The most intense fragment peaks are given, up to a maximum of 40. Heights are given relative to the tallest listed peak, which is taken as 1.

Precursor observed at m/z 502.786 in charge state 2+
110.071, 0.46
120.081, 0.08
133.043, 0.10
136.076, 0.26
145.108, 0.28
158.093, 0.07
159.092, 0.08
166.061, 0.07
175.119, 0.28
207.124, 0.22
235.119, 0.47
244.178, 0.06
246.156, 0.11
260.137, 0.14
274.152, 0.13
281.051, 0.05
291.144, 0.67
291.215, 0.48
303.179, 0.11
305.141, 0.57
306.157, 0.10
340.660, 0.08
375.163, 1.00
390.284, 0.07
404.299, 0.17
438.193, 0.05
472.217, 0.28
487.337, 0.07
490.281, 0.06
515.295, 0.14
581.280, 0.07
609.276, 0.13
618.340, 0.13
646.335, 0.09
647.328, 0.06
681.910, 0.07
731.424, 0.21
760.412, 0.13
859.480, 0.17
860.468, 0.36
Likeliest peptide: (itraq4)-EIQMLAR, 90%
Mods: an iTRAQ 4-plex tag on the N-terminus; Elemental formula: C40[13C]3H77N12[15N]O12S; Monoisotopic mass: 1003.5606 Da; Share of listed intensity explained: 18%; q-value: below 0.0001
Fragment ions:
| m/z | ion |
|---|---|
| 145.11 | whole tag |
| 158.09 | y1-NH3 |
| 175.12 | y1 |
| 246.16 | y2 |
| 274.15 | b1 |
| 490.28 | y4 |
| 515.30 | b3 |
| 618.34 | y5 |
| 646.34 | b4 |
| 731.42 | y6 |

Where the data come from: Sample: Mus musculus. Sample conditions: material: sperm; itraq mix: Cmtm4 knockout and wild type. Cleaved with trypsin. These spectra were measured on Q Exactive.